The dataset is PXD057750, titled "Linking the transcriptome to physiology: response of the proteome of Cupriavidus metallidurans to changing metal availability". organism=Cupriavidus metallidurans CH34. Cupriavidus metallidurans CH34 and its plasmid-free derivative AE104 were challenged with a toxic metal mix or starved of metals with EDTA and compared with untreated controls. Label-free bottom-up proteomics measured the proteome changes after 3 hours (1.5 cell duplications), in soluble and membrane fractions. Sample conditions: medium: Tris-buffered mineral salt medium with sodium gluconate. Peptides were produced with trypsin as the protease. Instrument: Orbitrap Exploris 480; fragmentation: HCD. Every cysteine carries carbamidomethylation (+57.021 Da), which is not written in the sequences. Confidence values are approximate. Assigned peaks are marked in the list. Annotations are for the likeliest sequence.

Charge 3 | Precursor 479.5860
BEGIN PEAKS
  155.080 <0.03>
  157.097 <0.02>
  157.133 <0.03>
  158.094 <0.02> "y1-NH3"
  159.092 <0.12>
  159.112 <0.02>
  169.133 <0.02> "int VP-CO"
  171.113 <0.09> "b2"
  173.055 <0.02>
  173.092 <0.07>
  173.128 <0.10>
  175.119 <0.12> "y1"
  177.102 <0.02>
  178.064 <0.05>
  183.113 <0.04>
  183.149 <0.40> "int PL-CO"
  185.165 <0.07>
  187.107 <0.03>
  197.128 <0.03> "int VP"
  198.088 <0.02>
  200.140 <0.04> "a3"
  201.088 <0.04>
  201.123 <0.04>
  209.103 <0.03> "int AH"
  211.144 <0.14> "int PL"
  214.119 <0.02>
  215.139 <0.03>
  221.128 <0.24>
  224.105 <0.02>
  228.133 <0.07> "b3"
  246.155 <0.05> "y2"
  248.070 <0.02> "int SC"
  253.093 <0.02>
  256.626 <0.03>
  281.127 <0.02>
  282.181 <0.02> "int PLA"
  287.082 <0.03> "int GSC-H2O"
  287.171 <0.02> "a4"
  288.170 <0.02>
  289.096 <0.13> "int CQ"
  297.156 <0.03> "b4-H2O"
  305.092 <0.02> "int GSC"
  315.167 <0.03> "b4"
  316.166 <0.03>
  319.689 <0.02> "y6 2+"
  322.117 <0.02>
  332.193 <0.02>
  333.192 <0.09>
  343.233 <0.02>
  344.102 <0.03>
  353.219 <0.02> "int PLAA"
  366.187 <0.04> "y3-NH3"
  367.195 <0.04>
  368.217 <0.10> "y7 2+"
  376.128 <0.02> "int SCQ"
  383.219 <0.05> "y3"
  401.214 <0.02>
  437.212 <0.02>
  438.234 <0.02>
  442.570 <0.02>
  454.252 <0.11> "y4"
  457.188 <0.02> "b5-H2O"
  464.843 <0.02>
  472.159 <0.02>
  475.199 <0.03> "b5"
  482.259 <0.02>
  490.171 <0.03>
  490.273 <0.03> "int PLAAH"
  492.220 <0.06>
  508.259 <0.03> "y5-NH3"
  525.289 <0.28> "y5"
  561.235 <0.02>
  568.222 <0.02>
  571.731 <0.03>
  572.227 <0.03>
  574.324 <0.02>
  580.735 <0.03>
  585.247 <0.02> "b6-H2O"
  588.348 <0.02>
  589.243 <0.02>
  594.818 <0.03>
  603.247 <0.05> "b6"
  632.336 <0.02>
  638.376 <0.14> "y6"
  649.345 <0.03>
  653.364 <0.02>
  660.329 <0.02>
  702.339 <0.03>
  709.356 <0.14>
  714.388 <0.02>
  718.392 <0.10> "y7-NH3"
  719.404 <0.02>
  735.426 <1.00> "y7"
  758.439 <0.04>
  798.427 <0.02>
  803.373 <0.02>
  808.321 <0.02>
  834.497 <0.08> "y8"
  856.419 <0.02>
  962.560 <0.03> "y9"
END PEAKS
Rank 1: LGGSCQVPLAAHAR
Confidence: firm
Other possibilities: none close
PTMs: only the fixed ones | Molecular formula: C60H101N21O18S | Theoretical neutral mass: 1435.7354 Da | Cleavages seen: 12 of 13 | Protein match: Porphobilinogen deaminase (hemC, Q1LJQ4) | Position in protein: 254-267